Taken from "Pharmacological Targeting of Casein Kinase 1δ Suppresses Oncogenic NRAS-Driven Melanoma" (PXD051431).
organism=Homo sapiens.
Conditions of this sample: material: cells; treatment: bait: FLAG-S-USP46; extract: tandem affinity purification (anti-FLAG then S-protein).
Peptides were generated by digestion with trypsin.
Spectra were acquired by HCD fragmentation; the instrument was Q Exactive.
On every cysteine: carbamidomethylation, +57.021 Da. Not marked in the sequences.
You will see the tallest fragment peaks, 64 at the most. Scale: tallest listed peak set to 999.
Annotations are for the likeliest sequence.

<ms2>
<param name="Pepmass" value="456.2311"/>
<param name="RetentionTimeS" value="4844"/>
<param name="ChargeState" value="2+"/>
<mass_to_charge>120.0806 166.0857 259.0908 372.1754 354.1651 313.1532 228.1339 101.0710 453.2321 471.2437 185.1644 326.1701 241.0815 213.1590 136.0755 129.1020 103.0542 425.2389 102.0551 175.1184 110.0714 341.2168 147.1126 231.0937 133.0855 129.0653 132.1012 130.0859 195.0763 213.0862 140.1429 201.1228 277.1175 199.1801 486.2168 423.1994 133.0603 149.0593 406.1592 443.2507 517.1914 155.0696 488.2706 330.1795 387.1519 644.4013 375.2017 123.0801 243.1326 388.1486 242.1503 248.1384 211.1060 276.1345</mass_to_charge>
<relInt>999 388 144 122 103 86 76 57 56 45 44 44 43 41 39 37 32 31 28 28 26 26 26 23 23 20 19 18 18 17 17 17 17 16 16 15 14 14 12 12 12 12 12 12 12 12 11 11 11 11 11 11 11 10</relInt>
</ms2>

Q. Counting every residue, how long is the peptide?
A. 7 residues.

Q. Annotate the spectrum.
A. [(101.07, "imm. Q"), (102.06, "a1"), (120.08, "imm. F"), (166.09, "y1"), (185.16, "int. IV-CO"), (213.16, "int. IV"), (228.13, "int. VQ"), (231.09, "a2"), (241.08, "b2-H2O"), (243.13, "int. EI"), (248.14, "int. QF-CO"), (259.09, "b2"), (276.13, "int. QF"), (313.15, "y2"), (341.22, "int. IVQ"), (354.17, "b3-H2O"), (372.18, "b3"), (375.20, "int. VQF"), (423.20, "y3-H2O"), (443.25, "a4"), (453.23, "b4-H2O"), (471.24, "b4")]

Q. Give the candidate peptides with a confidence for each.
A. EEIVQFF - 0.98

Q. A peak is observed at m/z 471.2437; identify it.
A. For m/z 471.2437, the assignment is b4: the first 4 residues (EEIV), charge 1+.

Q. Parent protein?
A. Heterogeneous nuclear ribonucleoprotein H (HNRNPH1, P31943), residues 125 to 131; the same sequence is also encoded elsewhere (other genes: 3).

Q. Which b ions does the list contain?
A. b2, b3 and b4.

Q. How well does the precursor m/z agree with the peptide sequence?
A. Taking 456.2291 as the calculated m/z, the error equals +4.4 ppm.